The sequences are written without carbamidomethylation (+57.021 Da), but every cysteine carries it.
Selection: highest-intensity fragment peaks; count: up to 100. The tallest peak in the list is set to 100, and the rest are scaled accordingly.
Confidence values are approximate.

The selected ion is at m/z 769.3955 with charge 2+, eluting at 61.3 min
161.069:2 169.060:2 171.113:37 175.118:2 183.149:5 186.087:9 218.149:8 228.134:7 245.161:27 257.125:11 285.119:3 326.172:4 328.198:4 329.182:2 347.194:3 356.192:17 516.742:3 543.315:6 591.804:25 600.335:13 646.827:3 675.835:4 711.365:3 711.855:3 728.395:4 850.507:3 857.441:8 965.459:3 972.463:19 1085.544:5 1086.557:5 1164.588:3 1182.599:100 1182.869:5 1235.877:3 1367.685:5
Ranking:
- VAGQPIDEQGPVEAK (99%)
PTMs: none; Theoretical neutral mass: 1536.7784 Da; Cleavages seen: 11 of 14; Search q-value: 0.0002; Neutral mass: 1536.776 Da; Termini: one end was not made by the enzyme
Labelled peaks:
ion	m/z
b2	171.113
internal GQ	186.087
y2	218.149
b3	228.134
internal AGQ	257.125
internal PID	326.172
a4	328.198
y3-H2O	329.182
y3	347.194
b4	356.192
y5	543.315
y11 2+	591.804
y6	600.335
y12-H2O 2+	646.827
y13-NH3 2+	675.835
y7-NH3	711.365
y7	728.395
y8	857.441
y9	972.463
y10	1085.544
y11-H2O	1164.588
y11	1182.599
y13	1367.685

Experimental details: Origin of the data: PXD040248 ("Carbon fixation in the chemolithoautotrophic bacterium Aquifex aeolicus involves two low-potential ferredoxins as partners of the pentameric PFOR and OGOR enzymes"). Origin (species): Aquifex aeolicus. Conditions of this sample: strain: VF5; material: cells; medium: SME mineral medium with thiosulfate under H2/CO2; time: late exponential phase; extract: total protein extract (5% SDS), S-Trap digestion. Proteolysis: trypsin. Instrument used: Q Exactive. Fragmentation used: HCD.